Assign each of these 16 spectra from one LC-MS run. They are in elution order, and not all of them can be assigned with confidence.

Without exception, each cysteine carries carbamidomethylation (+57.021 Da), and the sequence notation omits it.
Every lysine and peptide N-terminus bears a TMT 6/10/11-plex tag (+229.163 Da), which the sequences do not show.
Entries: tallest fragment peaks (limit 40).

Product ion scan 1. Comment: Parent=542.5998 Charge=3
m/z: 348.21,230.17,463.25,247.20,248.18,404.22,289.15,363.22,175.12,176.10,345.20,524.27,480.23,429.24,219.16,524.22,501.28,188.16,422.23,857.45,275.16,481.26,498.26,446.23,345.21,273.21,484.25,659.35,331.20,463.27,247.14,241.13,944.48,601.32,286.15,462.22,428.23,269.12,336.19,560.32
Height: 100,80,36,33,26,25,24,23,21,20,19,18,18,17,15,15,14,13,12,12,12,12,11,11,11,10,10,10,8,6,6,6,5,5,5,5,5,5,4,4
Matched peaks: y1 = 175.12, cleaved tag = 230.17, y2-NH3 = 286.15, b4-H3PO4^2 = 336.19, b1 = 345.20, b2-H3PO4 = 428.23, y4-NH3 = 484.25, y4 = 501.28, y6 = 659.35, y8 = 857.45, y9 = 944.48
ID: DT[Phospho]RSPTSAPTQR 0.70; alternatively DTRS[Phospho]PTSAPTQR 0.25

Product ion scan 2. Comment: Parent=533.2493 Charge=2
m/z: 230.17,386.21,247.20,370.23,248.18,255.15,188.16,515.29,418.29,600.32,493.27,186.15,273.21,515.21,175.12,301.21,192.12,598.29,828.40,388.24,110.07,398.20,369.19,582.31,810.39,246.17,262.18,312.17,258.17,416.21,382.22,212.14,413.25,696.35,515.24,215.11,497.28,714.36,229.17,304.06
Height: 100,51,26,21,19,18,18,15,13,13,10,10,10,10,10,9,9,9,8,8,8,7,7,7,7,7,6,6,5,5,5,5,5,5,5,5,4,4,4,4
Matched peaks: y1 = 175.12, cleaved tag = 230.17, y2-NH3 = 255.15, a1 = 273.21, b1 = 301.21, y3-NH3 = 312.17, y4-NH3 = 369.19, b2-H3PO4 = 370.23, y4 = 386.21, b4-H3PO4 = 582.31, y6 = 598.29, b6-H3PO4 = 696.35
ID: AS[Phospho]PDGGPR 0.99

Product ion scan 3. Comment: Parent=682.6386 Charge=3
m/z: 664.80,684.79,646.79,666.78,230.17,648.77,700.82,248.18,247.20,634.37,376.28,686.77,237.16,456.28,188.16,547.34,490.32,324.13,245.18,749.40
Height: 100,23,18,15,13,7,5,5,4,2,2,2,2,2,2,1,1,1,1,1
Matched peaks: cleaved tag = 230.17, b2^2 = 237.16, y1 = 376.28, b2-NH3 = 456.28
ID: SRACHPCS[Phospho]PM[Oxidation]CK isolated at M+1 0.45

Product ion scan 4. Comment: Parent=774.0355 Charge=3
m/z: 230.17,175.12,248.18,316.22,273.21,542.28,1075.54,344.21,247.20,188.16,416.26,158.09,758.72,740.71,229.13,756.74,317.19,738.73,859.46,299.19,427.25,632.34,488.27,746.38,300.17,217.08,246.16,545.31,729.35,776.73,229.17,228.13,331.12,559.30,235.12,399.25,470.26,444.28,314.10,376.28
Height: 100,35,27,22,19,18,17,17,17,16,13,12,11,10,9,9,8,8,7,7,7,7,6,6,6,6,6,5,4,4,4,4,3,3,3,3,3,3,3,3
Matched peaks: y1-NH3 = 158.09, y1 = 175.12, y2-NH3 = 229.13, cleaved tag = 230.17, y2 = 246.16, y3-NH3 = 300.17, a1 = 316.22, y3 = 317.19, int NSE = 331.12, b1 = 344.21, y4 = 416.26, b2-CH4SO = 427.25, b3-CH4SO = 542.28, y5 = 545.31, y6 = 632.34, y7-NH3 = 729.35, y7 = 746.38, y8 = 859.46, y10 = 1075.54
ID: NM[Oxidation]DKS[Phospho]DSELNSEVAAR 0.90; alternatively NM[Oxidation]DKSDS[Phospho]ELNSEVAAR 0.05

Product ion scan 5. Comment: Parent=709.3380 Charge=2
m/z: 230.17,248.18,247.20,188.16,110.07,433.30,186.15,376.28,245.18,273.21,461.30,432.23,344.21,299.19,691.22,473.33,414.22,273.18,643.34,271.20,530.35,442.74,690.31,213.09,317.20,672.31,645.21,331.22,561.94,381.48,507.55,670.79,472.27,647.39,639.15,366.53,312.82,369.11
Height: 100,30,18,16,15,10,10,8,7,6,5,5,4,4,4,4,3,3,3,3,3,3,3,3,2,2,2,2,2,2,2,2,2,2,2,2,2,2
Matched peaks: cleaved tag = 230.17, b1 = 331.22, y1 = 376.28, y2 = 473.33, b4-H2O = 672.31, b4 = 690.31
ID: TEDDSS[Phospho]PK isolated at M+1 0.45; alternatively TEDDS[Phospho]SPK isolated at M+1 0.25

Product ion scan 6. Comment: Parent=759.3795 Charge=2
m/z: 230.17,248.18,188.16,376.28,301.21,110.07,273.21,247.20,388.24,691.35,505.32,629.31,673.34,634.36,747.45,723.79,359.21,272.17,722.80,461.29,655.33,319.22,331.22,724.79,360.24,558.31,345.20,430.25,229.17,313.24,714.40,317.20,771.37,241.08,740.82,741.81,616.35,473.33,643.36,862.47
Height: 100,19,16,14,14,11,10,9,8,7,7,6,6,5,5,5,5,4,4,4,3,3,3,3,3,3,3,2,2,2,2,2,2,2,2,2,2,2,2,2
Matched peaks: cleaved tag = 230.17, a1 = 273.21, b1 = 301.21, a2 = 360.24, y1 = 376.28, b2 = 388.24, a3 = 461.29, y2 = 505.32, b4-H3PO4 = 558.31, y3-H2O = 616.35, y3 = 634.36, b5-H3PO4 = 673.34, y4 = 747.45, y5 = 862.47
ID: ASTS[Phospho]DIEEK 0.70; alternatively AST[Phospho]SDIEEK 0.25

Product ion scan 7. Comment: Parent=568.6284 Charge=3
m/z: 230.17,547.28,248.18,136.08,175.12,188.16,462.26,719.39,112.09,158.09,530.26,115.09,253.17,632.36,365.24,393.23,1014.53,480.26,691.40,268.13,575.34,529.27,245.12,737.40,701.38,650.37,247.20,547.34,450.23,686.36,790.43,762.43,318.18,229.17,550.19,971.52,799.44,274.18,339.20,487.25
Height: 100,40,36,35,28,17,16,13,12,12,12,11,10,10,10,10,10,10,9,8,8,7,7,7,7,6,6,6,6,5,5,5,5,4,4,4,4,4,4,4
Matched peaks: Imm-R-NH3 = 112.09, Imm-Y = 136.08, y1-NH3 = 158.09, y1 = 175.12, cleaved tag = 230.17, y2-NH3 = 245.12, a1 = 365.24, b1 = 393.23, y4 = 450.23, b2-H3PO4 = 462.26, y5-H2O = 529.27, y5-NH3 = 530.26, y5 = 547.28, b3-H3PO4 = 575.34, b4-H3PO4 = 632.36, y6-NH3 = 686.36, b5-H3PO4 = 719.39, b6-H3PO4 = 790.43, y7-NH3 = 799.44, y10-NH3 = 1014.53
ID: YS[Phospho]LGSALRPSTSR 0.65; alternatively YSLGS[Phospho]ALRPSTSR 0.35

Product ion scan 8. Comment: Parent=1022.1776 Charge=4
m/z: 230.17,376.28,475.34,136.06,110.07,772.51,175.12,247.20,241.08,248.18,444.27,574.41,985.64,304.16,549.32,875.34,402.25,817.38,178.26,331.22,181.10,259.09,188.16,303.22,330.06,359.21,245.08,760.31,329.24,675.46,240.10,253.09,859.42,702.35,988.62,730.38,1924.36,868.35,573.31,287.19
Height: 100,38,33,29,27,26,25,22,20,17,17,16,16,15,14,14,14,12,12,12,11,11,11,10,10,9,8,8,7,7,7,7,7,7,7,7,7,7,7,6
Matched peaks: Imm-H = 110.07, cleaved tag = 230.17, b1 = 329.24, y1 = 376.28, b2 = 444.27, y2 = 475.34, b3 = 573.31, y3 = 574.41, y4 = 675.46, b4 = 702.35, y5 = 772.51, b5 = 817.38, b13-H3PO4^2 = 868.35
ID: VDEEDS[Phospho]DEESHHDEM[Oxidation]SEQEEELEDDPTVVK isolated at M+1 0.55; alternatively VDEEDSDEES[Phospho]HHDEM[Oxidation]SEQEEELEDDPTVVK isolated at M+1 0.30

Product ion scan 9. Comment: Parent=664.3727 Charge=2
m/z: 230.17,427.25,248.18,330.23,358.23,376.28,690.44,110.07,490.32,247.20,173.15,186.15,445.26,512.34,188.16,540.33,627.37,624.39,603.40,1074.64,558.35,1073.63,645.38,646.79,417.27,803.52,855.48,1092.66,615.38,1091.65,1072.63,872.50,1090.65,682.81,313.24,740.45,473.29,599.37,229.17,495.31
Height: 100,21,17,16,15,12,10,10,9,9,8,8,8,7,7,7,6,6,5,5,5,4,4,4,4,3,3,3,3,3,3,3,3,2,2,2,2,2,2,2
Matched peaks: cleaved tag = 230.17, a1 = 330.23, b1 = 358.23, y1 = 376.28, b2-H3PO4 = 427.25, y2-NH3 = 473.29, y2 = 490.32, b3-H3PO4 = 540.33, y3 = 603.40, parent-H3PO4^2 = 615.38, b4-H3PO4 = 627.37, y4 = 690.44, b5-H3PO4 = 740.45, y5 = 803.52
ID: QS[Phospho]LSLNK 0.85; alternatively QSLS[Phospho]LNK 0.15

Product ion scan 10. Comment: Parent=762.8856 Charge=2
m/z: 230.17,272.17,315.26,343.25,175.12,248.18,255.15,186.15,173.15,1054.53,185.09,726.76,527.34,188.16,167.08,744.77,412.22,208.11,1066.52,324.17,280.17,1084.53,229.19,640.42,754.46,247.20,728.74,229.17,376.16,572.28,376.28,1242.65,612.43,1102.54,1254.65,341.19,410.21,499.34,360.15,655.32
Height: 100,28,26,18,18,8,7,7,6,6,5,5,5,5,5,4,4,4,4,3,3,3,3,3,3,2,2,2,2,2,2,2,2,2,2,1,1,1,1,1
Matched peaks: y1 = 175.12, cleaved tag = 230.17, y2-NH3 = 255.15, y2 = 272.17, a1 = 315.26, y3-H3PO4 = 341.19, b1 = 343.25, int NTGS = 360.15, int PSLN = 412.22, a3 = 499.34, b3 = 527.34, y6-H3PO4 = 572.28, a4 = 612.43, b4 = 640.42, b5 = 754.46, y11-H3PO4 = 1084.53
ID: LPSLNTGSSS[Phospho]PR 0.90

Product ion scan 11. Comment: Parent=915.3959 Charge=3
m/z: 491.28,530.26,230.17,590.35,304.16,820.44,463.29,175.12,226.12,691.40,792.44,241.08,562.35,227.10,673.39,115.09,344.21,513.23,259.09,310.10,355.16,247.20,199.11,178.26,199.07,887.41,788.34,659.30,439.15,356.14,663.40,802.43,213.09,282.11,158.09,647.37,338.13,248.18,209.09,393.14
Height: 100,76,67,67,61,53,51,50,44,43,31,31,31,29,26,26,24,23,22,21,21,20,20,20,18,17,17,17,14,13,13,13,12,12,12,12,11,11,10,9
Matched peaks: y1-NH3 = 158.09, y1 = 175.12, int EP-CO = 199.11, int EP-H2O = 209.09, int PQ = 226.12, int EP = 227.10, cleaved tag = 230.17, int EE-H2O = 241.08, int EE = 259.09, y2 = 304.16, int EEP-H2O = 338.13, b2 = 344.21, int EPQ = 355.16, int EEP = 356.14, a3 = 463.29, b3 = 491.28, y4-NH3 = 513.23, y4 = 530.26, a4 = 562.35, b4 = 590.35, y5 = 659.30, a5 = 663.40, b5-H2O = 673.39, b5 = 691.40, y6 = 788.34, a6 = 792.44, b6-H2O = 802.43, b6 = 820.44, y7 = 887.41
ID: GGFVTEPQEES[Phospho]EEEVEEPEER 0.99

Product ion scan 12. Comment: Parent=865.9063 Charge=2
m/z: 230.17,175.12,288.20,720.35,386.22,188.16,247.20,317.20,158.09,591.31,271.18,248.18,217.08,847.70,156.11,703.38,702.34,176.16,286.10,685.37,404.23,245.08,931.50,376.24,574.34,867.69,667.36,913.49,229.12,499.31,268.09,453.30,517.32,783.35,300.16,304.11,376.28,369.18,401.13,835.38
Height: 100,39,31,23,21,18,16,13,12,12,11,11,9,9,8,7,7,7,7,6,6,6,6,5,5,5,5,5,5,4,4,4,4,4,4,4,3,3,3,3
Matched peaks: y1-NH3 = 158.09, y1 = 175.12, int ES = 217.08, int ID = 229.12, cleaved tag = 230.17, int DE = 245.08, y2-NH3 = 271.18, int ESS-H2O = 286.10, y2 = 288.20, int LGE = 300.16, int ESS = 304.11, b1 = 317.20, b2-H3PO4 = 386.22, b3-H3PO4 = 499.31, y5 = 591.31, b5-H3PO4 = 685.37, y6-H2O = 702.34, y6 = 720.35, b5 = 783.35, y7 = 835.38, b7-H3PO4 = 913.49
ID: SS[Phospho]LGEIDESSELR 0.70; alternatively SSLGEIDES[Phospho]SELR 0.15; alternatively SSLGEIDESS[Phospho]ELR 0.05

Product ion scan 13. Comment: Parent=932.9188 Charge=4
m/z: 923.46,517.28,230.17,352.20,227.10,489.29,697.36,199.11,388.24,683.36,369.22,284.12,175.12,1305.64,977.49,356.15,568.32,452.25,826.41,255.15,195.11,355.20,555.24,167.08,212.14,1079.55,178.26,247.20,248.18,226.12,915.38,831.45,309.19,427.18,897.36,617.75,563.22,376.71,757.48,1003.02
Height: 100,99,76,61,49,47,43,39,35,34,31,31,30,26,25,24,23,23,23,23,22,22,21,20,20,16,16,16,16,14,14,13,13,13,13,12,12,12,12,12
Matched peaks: y1 = 175.12, int PP = 195.11, int EP-CO = 199.11, int PQ = 226.12, int EP = 227.10, cleaved tag = 230.17, y2-NH3 = 255.15, int PEG = 284.12, y3-NH3 = 352.20, int PEE = 356.15, y3 = 369.22, b2 = 388.24, int PEEA = 427.18, a3 = 489.29, b3 = 517.28, int PEEAQ = 555.24, y5 = 568.32, b5-H3PO4 = 683.36, y6 = 697.36, y7 = 826.41, y8 = 923.46, y10 = 1079.55, y12 = 1305.64
ID: GTEPS[Phospho]PGGT[Phospho]PQPSRPVS[Phospho]PAGPPEGVPEEAQPPR 0.55; alternatively GTEPS[Phospho]PGGTPQPS[Phospho]RPVS[Phospho]PAGPPEGVPEEAQPPR 0.15; alternatively GTEPS[Phospho]PGGT[Phospho]PQPS[Phospho]RPVSPAGPPEGVPEEAQPPR 0.15

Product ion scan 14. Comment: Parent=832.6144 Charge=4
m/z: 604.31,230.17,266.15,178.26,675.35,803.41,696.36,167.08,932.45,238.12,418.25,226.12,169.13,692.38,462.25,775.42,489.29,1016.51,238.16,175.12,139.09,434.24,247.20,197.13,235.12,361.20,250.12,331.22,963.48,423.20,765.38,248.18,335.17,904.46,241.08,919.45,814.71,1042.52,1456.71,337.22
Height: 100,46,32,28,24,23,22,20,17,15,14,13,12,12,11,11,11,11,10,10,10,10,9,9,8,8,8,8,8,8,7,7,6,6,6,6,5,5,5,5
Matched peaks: int PV-CO = 169.13, y1 = 175.12, int PV = 197.13, int PQ = 226.12, cleaved tag = 230.17, int PH = 235.12, b1 = 331.22, y2 = 361.20, b2 = 418.25, y3 = 462.25, b3 = 489.29, b4 = 604.31, b5 = 675.35, y5 = 696.36, y6-H3PO4 = 765.38, a6 = 775.42, b6 = 803.41, a7 = 904.46, b7 = 932.45, y8-H3PO4 = 963.48
ID: TSADAQEPAS[Phospho]PVVSPQQS[Phospho]PPTS[Phospho]PHTWR 0.35; alternatively TSADAQEPAS[Phospho]PVVS[Phospho]PQQSPPTS[Phospho]PHTWR 0.30; alternatively TSADAQEPASPVVS[Phospho]PQQS[Phospho]PPTS[Phospho]PHTWR 0.25

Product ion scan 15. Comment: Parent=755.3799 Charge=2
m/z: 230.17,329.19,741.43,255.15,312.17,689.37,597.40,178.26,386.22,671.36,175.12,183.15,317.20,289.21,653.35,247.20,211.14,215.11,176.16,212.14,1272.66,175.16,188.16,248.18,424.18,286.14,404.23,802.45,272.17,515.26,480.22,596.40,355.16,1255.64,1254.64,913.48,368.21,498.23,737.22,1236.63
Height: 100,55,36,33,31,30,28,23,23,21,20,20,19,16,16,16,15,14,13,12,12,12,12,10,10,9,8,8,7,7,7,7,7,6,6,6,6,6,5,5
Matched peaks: y1 = 175.12, cleaved tag = 230.17, y2-NH3 = 255.15, y2 = 272.17, int LGD = 286.14, a1 = 289.21, y3-NH3 = 312.17, b1 = 317.20, y3 = 329.19, b2-H3PO4 = 386.22, y5-NH3 = 498.23, y5 = 515.26, b5-H3PO4 = 671.36, y7 = 741.43, y9 = 913.48
ID: SS[Phospho]LGDLLGEGPR 0.95

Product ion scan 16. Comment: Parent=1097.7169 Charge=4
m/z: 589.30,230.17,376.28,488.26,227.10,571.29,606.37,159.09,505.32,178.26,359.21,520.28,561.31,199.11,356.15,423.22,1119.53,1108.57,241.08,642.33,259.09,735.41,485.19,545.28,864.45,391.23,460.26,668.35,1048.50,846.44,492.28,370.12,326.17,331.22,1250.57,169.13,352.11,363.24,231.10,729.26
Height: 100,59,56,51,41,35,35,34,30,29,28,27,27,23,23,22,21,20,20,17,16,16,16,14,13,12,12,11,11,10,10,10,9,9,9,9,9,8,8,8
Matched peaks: Imm-W = 159.09, int TP = 199.11, int EP = 227.10, cleaved tag = 230.17, int ET = 231.10, int EE-H2O = 241.08, int EE = 259.09, int PVE = 326.17, a1 = 331.22, int EPE = 356.15, b1 = 359.21, y1 = 376.28, int PPPV = 391.23, int PPVE = 423.22, a2 = 460.26, int EPEE = 485.19, b2 = 488.26, y2 = 505.32, int PPPVE = 520.28, a3 = 561.31, b3-H2O = 571.29, b3 = 589.30, y3 = 606.37, b4-H2O = 668.35, int PEEEED = 729.26, y4 = 735.41, y5-H2O = 846.44, y5 = 864.45, y7-H3PO4 = 1048.50, b8 = 1108.57, y8-H3PO4 = 1119.53, y9-H3PO4 = 1250.57
ID: EETPPPVEPEEEEDTEDAGLDDWEAMAS[Phospho]DEETEK isolated at M+1 0.90

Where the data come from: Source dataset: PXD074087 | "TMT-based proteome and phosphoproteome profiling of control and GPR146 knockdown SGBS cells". Sample source (organism): Homo sapiens. The study asks how the orphan receptor GPR146 shapes protein abundance and phosphorylation signalling in human SGBS preadipocytes. Control and GPR146 knockdown cells (three replicates each) were multiplexed with TMT6plex and analysed as total proteome input and as TiO2-enriched phosphopeptides, each fractionated by high-pH reversed phase. Urea lysis, TCEP/chloroacetamide, Lys-C/trypsin digestion, HLB desalting; TiO2 phosphopeptide enrichment; TMT6plex labelling, pooling, high-pH RP fractionation; nLC1000 with 50 cm EasySpray C18, 70 min gradient, Orbitrap Fusion Lumos DDA positive mode, HCD. Conditions of this sample: strain: SGBS; material: preadipocyte cells; extract: TiO2-enriched phosphopeptides; multiplexed conditions: control and GPR146 knockdown, 3 replicates each. Digestion enzyme: trypsin. MS2 spectra: HCD, acquired on Orbitrap Fusion Lumos.